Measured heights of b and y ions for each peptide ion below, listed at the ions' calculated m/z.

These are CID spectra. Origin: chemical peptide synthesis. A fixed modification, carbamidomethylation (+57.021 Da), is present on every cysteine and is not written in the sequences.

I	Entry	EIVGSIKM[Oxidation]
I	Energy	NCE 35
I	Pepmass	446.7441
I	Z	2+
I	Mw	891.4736
|m/e|rel. int.|annotation|
|---|---|---|
|166.053|0.24|y1|
|243.134|0.20|b2|
|294.148|0.28|y2|
|325.681|0.87|y6(2+)|
|342.202|0.08|b3|
|382.223|0.03|y7(2+)|
|399.224|0.01|b4|
|407.232|0.31|y3|
|486.256|0.03|b5|
|494.264|0.17|y4|
|551.286|1.00|y5|
|599.340|0.03|b6|
|650.354|0.56|y6|
|727.435|0.12|b7|

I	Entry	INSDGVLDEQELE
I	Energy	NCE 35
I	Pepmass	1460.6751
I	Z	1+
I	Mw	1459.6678
|m/e|rel. int.|annotation|
|---|---|---|
|586.283|0.03|b6|
|699.367|0.08|b7|
|762.315|0.05|y6|
|814.394|0.12|b8|
|875.399|0.20|y7|
|943.437|0.16|b9|
|974.468|0.04|y8|
|1031.489|0.22|y9|
|1071.495|0.25|b10|
|1146.516|0.08|y10|
|1200.538|0.71|b11|
|1233.548|0.34|y11|
|1313.622|1.00|b12|
|1347.591|0.10|y12|

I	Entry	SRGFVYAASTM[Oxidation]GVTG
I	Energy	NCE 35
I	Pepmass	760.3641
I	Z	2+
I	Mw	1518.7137
|m/e|rel. int.|annotation|
|---|---|---|
|244.140|0.02|b2|
|276.155|0.01|y3|
|333.177|0.02|y4|
|426.722|0.02|b8(2+)|
|448.230|0.05|b4|
|470.238|0.02|b9(2+)|
|480.212|0.05|y5|
|520.762|0.03|b10(2+)|
|547.299|0.39|b5|
|581.260|0.18|y6|
|594.279|0.06|b11(2+)|
|622.790|0.31|b12(2+)|
|668.292|0.36|y7|
|672.324|0.62|b13(2+)|
|710.362|0.37|b6|
|716.848|0.06|y14(2+)|
|722.848|1.00|b14(2+)|
|739.329|0.23|y8|
|781.399|0.40|b7|
|810.366|0.17|y9|
|852.436|0.90|b8|
|939.468|0.24|b9|
|973.430|0.26|y10|
|1040.516|0.15|b10|
|1072.498|0.04|y11|
|1187.551|0.17|b11|
|1244.573|0.06|b12|
|1276.588|0.02|y13|
|1343.641|0.18|b13|

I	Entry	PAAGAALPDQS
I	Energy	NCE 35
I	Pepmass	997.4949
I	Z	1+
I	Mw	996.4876
|m/e|rel. int.|annotation|
|---|---|---|
|297.156|0.02|b4|
|368.193|0.07|b5|
|439.230|0.32|b6|
|446.188|0.22|y4|
|552.314|1.00|b7|
|559.272|0.19|y5|
|630.309|0.04|y6|
|649.367|0.03|b8|
|701.346|0.02|y7|
|758.368|0.04|y8|
|764.394|0.26|b9|
|829.405|0.07|y9|
|892.452|0.33|b10|

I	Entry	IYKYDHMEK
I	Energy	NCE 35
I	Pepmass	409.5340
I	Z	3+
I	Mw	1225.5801
|m/e|rel. int.|annotation|
|---|---|---|
|147.113|0.06|y1|
|272.631|0.13|y4(2+)|
|276.155|0.02|y2|
|277.155|0.06|b2|
|330.145|0.04|y5(2+)|
|342.174|0.02|b5(2+)|
|475.724|0.62|y7(2+)|
|540.745|0.13|b8(2+)|
|544.255|0.06|y4|
|557.255|1.00|y8(2+)|
|568.313|0.01|b4|
|659.282|0.02|y5|
|683.340|0.02|b5|
|822.345|0.08|y6|

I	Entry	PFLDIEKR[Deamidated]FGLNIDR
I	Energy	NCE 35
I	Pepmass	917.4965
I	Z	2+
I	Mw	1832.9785
|m/e|rel. int.|annotation|
|---|---|---|
|290.146|0.03|y2|
|358.213|0.06|b3|
|473.239|0.33|b4|
|517.273|0.16|y4|
|586.324|0.18|b5|
|602.822|0.03|b10(2+)|
|624.838|0.03|y10(2+)|
|630.357|0.13|y5|
|681.380|0.04|y11(2+)|
|687.378|0.61|y6|
|715.366|0.23|b6|
|716.385|0.03|b12(2+)|
|738.894|0.07|y12(2+)|
|795.436|0.14|y13(2+)|
|830.441|0.03|b14(2+)|
|834.447|1.00|y7|
|843.461|0.31|b7|
|868.970|0.02|y14(2+)|
|991.532|0.28|y8|
|1000.546|0.02|b8|
|1119.627|0.22|y9|
|1147.615|0.21|b9|
|1204.636|0.03|b10|
|1248.670|0.14|y10|
|1317.720|0.05|b11|
|1361.754|0.14|y11|
|1476.781|0.03|y12|
|1544.847|0.01|b13|
|1589.865|0.02|y13|
|1659.874|0.14|b14|

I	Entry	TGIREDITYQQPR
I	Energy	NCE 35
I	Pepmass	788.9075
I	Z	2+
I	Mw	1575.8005
|m/e|rel. int.|annotation|
|---|---|---|
|272.172|0.08|y2|
|393.211|0.02|b7(2+)|
|400.230|0.08|y3|
|428.262|0.10|b4|
|443.735|0.01|b8(2+)|
|453.246|0.02|y7(2+)|
|510.759|0.02|y8(2+)|
|525.267|0.02|b9(2+)|
|528.289|0.09|y4|
|557.304|0.06|b5|
|575.280|0.15|y9(2+)|
|589.296|0.03|b10(2+)|
|653.325|0.06|b11(2+)|
|672.331|0.86|b6|
|691.352|0.10|y5|
|701.852|0.03|b12(2+)|
|709.873|0.07|y11(2+)|
|738.384|0.05|y12(2+)|
|792.400|0.02|y6|
|886.463|0.08|b8|
|905.484|1.00|y7|
|1020.511|0.22|y8|
|1049.526|0.11|b9|
|1149.553|0.31|y9|
|1177.585|0.17|b10|
|1305.643|0.26|b11|
|1402.696|0.05|b12|